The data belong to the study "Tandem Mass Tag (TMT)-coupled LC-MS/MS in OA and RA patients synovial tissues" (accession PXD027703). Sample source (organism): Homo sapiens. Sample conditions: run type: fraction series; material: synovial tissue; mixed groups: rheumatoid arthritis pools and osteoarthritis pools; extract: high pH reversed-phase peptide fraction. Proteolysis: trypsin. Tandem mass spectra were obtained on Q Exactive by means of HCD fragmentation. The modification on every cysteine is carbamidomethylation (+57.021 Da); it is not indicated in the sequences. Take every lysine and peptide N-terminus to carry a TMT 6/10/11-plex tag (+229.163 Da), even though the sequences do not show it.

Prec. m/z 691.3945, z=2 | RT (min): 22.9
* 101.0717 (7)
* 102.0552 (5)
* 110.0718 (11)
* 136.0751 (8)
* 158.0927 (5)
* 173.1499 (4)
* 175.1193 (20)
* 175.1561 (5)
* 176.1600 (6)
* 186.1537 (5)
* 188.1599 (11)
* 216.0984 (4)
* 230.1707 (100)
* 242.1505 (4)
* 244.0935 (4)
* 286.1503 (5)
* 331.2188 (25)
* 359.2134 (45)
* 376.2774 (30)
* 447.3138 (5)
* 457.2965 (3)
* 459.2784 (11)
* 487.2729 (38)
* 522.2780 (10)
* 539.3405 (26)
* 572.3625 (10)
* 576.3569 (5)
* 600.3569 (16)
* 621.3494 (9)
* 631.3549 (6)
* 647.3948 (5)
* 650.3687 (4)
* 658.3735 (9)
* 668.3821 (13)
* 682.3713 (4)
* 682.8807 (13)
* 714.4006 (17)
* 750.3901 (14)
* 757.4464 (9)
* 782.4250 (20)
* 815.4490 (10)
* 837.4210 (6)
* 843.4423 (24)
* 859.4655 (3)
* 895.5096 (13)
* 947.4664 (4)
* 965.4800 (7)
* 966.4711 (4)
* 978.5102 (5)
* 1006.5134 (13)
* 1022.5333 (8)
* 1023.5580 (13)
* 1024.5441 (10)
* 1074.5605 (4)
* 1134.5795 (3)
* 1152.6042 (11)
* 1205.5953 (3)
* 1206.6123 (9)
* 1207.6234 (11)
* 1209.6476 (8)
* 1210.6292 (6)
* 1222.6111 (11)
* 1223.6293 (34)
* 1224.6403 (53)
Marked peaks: 376.2774 -> y1, 539.3405 -> y2, 668.3821 -> y3, 782.4250 -> y4, 895.5096 -> y5, 359.2134 -> b1, 487.2729 -> b2, 600.3569 -> b3, 714.4006 -> b4, 843.4423 -> b5, 1006.5134 -> b6, 650.3687 -> y3-H2O, 331.2188 -> a1, 459.2784 -> a2, 572.3625 -> a3, 815.4490 -> a5, 978.5102 -> a6, 682.8807 -> p-NH3 2+, 216.0984 -> int. NE-CO, 242.1505 -> int. QL, 244.0935 -> int. NE, 101.0717 -> Q immonium, 102.0552 -> E immonium, 136.0751 -> Y immonium, 230.1707 -> intact tag
Matches:
#1 EQLNEYK (confident)
PTMs: only the fixed ones
Molecular formula: C56[13C]8H102N12[15N]2O19
Calculated mass: 1380.7655 Da
Precursor error: +6.5 ppm
Bond coverage: 6 of 6
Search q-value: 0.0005
Taxon: Homo sapiens
Measured neutral mass: 1380.774 Da